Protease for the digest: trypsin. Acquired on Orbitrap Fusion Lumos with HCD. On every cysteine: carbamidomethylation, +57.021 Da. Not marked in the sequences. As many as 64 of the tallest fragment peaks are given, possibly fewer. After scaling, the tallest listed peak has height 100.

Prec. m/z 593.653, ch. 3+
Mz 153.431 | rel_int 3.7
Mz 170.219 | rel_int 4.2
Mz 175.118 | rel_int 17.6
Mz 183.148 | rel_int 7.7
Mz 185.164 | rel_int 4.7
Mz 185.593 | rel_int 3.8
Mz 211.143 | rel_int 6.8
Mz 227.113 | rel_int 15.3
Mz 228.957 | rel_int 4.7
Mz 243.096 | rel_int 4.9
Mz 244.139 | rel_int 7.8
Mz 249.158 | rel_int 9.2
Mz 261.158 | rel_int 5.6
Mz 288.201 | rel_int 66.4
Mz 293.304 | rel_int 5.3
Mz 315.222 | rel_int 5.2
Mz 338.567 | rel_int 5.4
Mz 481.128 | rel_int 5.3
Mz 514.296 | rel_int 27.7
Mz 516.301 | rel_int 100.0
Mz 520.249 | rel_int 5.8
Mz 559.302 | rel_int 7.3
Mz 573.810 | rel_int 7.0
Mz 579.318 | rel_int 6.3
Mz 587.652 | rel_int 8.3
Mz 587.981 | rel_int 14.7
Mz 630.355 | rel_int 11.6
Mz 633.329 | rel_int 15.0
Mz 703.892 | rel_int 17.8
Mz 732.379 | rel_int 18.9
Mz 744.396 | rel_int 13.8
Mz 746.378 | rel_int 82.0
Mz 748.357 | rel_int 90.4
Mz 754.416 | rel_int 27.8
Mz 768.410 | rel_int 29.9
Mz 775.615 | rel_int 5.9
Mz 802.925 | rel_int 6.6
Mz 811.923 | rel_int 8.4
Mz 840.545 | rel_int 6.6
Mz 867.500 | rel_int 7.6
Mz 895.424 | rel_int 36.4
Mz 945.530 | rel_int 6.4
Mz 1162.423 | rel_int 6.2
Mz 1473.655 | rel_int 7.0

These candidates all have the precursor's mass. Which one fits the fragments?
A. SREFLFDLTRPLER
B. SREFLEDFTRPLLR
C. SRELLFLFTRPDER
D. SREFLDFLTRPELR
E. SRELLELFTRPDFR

The answer is SREFLDFLTRPELR, option D.

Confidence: confident
Marked peaks:
* 516.301 = y8++
* 748.357 = b6
* 746.378 = b12++
* 288.201 = y2
* 895.424 = b7
* 768.410 = y12++
* 754.416 = y6-NH3
* 514.296 = y4
* 703.892 = y11++
* 175.118 = y1
* 227.113 = b2-NH3
* 633.329 = b5
* 587.981 = p-NH3+++
* 630.355 = y10++
* 587.652 = p-H2O+++
* 244.139 = b2
* 867.500 = y7-NH3
* 573.810 = y9++
* 802.925 = b13++
* 520.249 = b4
* 261.158 = internal FL